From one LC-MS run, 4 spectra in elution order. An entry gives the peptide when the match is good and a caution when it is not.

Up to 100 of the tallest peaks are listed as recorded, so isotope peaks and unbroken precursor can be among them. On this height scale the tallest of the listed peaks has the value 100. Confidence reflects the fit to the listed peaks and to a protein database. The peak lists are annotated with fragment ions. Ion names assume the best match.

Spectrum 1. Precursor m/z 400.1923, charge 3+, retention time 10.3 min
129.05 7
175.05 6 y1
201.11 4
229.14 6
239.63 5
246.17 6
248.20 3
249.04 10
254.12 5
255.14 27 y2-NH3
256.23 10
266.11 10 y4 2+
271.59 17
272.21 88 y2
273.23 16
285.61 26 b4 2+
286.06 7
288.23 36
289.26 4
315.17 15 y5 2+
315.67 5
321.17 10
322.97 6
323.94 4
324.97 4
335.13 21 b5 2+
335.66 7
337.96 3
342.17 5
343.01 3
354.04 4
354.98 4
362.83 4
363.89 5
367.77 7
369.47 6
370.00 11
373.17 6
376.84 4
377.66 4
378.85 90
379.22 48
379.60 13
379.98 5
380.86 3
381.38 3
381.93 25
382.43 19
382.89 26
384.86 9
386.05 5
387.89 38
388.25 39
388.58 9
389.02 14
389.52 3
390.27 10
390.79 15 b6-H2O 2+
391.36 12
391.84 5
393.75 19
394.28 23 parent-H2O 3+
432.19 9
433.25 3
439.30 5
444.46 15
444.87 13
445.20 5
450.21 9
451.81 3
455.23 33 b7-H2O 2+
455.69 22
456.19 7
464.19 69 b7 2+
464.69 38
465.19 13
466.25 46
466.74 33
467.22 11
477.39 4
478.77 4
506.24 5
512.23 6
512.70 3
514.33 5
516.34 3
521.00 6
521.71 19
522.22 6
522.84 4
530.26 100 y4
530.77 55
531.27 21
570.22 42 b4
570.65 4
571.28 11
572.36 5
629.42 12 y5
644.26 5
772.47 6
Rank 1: M[Oxidation]REHVEEPR (prob. 0.75) or none of these (prob. 0.25)

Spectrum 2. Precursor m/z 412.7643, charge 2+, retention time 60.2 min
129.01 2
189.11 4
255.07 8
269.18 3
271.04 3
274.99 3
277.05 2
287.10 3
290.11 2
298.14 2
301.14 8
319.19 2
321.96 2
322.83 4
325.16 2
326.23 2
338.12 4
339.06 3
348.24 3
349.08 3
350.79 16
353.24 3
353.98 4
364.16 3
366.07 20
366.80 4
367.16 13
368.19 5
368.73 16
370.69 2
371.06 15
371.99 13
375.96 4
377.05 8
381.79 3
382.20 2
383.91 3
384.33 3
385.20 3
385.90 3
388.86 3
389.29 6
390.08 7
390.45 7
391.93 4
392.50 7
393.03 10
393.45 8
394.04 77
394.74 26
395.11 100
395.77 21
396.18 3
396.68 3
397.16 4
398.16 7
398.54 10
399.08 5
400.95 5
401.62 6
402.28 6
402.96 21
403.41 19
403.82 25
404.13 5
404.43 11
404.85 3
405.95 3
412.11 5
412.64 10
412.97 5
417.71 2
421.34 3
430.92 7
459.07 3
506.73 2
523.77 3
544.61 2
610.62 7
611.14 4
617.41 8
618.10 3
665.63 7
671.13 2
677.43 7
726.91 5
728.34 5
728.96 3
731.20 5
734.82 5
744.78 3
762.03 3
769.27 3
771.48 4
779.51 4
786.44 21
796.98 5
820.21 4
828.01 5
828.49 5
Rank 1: no reliable match

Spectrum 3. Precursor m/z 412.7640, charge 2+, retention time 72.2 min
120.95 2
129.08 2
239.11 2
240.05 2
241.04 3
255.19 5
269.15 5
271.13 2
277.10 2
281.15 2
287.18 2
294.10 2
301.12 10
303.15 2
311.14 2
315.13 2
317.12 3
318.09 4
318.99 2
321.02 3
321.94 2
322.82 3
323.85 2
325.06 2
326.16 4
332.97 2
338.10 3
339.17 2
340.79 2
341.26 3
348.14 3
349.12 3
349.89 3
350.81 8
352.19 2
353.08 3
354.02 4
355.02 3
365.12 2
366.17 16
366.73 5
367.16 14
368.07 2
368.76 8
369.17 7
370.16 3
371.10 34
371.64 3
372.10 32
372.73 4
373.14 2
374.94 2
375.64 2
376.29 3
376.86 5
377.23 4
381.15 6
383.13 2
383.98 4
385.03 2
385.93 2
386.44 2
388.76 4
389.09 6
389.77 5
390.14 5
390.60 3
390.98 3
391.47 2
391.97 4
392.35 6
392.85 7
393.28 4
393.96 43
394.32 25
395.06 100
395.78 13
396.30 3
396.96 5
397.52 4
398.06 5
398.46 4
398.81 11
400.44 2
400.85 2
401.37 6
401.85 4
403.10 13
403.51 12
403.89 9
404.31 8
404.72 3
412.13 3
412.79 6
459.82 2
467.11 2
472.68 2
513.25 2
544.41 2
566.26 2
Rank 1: no confident match

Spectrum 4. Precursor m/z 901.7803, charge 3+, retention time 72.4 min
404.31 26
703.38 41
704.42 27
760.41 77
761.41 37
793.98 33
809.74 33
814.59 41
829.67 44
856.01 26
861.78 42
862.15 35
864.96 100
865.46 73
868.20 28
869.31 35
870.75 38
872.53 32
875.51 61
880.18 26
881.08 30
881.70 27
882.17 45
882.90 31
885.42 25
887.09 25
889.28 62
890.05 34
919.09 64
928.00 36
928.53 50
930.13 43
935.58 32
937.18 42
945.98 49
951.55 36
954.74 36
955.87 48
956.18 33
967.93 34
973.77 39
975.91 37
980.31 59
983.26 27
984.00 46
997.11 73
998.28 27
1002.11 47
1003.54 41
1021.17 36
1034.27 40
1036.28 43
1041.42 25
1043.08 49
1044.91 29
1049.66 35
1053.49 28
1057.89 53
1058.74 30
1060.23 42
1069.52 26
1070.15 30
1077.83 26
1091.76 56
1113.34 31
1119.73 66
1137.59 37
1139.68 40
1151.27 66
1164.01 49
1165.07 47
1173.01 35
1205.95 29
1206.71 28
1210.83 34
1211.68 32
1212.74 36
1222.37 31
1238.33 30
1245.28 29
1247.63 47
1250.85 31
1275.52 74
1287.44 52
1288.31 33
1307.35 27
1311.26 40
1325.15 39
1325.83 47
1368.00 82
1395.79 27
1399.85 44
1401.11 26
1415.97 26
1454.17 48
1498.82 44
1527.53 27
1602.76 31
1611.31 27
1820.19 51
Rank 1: unidentified

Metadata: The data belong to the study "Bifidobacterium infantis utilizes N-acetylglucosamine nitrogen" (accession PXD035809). The study's record names Bifidobacterium longum subsp. infantis and Bifidobacterium longum subsp. infantis ATCC 15697 = JCM 1222 = DSM 20088. The study tests whether Bifidobacterium longum subsp. infantis can use the nitrogen in N-acetylglucosamine (NAG), an amino sugar residue of human milk oligosaccharides, as a nitrogen source. The type strain was grown in modified MRS with complex nitrogen, L-cysteine only, or L-cysteine plus NAG, in triplicate. Some cultures carried 15N-labeled NAG or 15N-labeled L-cysteine so that incorporation into the proteome could be tracked and compared. Experimental condition: strain: ATCC 15697 (UMA 272); material: cells; medium: modified MRS with L-cysteine 0.03% only; time: mid-exponential phase. Digestion of the proteins employed trypsin. Instrument for these spectra: Orbitrap Fusion. Expect fragment mass errors of up to 0.5 m/z.